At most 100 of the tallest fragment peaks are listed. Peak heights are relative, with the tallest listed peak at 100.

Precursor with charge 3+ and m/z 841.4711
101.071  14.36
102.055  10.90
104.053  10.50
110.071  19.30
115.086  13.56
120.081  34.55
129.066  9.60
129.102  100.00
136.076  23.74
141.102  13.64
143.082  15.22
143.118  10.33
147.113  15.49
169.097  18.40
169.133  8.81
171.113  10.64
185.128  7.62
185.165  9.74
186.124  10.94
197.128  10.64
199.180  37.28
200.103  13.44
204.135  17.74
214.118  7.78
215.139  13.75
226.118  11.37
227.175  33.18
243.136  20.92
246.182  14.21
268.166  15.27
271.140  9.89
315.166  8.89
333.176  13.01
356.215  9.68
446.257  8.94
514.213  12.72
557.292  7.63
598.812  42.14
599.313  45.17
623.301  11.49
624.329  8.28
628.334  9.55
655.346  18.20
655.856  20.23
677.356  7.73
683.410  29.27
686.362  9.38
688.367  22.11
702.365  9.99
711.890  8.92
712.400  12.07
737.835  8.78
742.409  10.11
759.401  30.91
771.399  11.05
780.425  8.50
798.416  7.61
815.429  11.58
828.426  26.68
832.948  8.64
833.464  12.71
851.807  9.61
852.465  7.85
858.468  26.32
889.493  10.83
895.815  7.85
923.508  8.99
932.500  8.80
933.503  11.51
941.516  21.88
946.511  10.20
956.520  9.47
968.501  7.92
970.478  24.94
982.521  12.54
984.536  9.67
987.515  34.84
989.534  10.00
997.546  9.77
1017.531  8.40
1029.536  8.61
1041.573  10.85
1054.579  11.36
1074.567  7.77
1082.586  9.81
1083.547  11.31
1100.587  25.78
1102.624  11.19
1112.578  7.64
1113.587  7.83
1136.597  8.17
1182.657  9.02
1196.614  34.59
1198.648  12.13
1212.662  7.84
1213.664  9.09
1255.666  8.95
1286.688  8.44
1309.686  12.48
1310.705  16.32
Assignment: ILEGKAAPSDVDLLIEVANQIEGK
Certainty: very likely
Elemental formula: C111H188N28O38 | Cleavages seen: 15 of 23 | Protein's organism: Akkermansia muciniphila | Order taken from the database: G4-A7, P8-D10, V11-D12, N19-Q20
What each peak is: 147.113 is y_1 +K, 204.135 is y_2 +G, 333.176 is y_3 +E, 446.257 is y_4 +I, 688.367 is y_6 +NQ, 759.401 is y_7 +A, 858.468 is y_8 +V, 987.515 is y_9 +E, 1100.587 is y_10 +I, 1213.664 is y_11 +L, 227.175 is b_2 +IL, 356.215 is b_3 +E, 683.410 is b_7, 982.521 is b_10 +PSD, 1196.614 is b_12 +VD, 598.812 is b_12 2+, 1309.686 is b_13 +L, 655.346 is b_13 2+, 711.890 is b_14 2+ +L, 832.948 is b_16 2+ +IE, 129.102 is y_1-H2O, 186.124 is y_2-H2O, 315.166 is y_3-H2O, 557.292 is y_5-NH3, 970.478 is y_9-NH3, 1082.586 is y_10-H2O, 1083.547 is y_10-NH3, 712.400 is y_13-H2O 2+, 199.180 is a_2, 514.213 is int. PSDVD, 101.071 is imm(Q), 102.055 is imm(E), 599.313 is b_12 2+ isotope

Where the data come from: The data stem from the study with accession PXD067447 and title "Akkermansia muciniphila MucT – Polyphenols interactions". The material is from Akkermansia muciniphila ATCC BAA-835. Experimental condition: strain: MucT (ATCC BAA-835); material: cells; medium: basal medium; treatment: vehicle control; time: 21 h. Cleavage enzyme: trypsin. Mass spectrometer Orbitrap Exploris 480, fragmentation HCD.